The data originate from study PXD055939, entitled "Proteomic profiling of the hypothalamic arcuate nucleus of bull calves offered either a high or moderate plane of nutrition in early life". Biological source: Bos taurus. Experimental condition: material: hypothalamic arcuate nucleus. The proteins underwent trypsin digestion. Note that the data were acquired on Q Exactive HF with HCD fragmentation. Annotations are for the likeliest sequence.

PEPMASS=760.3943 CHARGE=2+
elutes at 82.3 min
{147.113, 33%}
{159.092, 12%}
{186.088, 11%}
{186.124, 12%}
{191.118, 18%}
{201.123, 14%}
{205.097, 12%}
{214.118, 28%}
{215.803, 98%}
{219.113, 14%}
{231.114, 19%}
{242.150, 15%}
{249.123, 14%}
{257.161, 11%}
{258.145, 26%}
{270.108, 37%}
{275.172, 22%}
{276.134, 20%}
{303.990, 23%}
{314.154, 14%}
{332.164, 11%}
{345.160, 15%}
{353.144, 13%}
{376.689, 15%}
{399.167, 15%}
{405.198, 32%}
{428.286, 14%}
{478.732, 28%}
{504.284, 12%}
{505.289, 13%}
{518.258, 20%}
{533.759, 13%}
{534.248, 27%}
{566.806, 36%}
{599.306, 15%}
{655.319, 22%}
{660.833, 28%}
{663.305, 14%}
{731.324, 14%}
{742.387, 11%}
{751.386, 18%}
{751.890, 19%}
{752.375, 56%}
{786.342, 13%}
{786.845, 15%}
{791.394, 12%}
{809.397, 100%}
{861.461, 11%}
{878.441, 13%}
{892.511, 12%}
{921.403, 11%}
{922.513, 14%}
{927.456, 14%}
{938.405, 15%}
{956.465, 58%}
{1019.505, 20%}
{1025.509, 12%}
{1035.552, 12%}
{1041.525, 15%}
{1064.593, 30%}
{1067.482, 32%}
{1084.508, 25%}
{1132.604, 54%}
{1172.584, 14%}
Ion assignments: {"y1": 147.113, "y8": 1035.552, "y9": 1132.604, "y9(2+)": 566.806, "b2": 186.088, "b3-NH3": 270.108, "p-H2O(2+)": 751.386, "imm(W)": 159.092, "p-H2O(2+) 13C": 751.890}
Rank 1: QGTTPPIWYLTDK - fairly confident, 90%
Mods: none | Chemical formula: C71H106N16O21 | Monoisotopic mass: 1518.7718 Da | Precursor mass error: +1.4 ppm | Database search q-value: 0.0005 | Protein match: Double-stranded RNA-specific adenosine deaminase (ADAR, A0AAA9S255) | Location: 370-382 | Organism: Bos taurus | Measured neutral mass: 1518.774 Da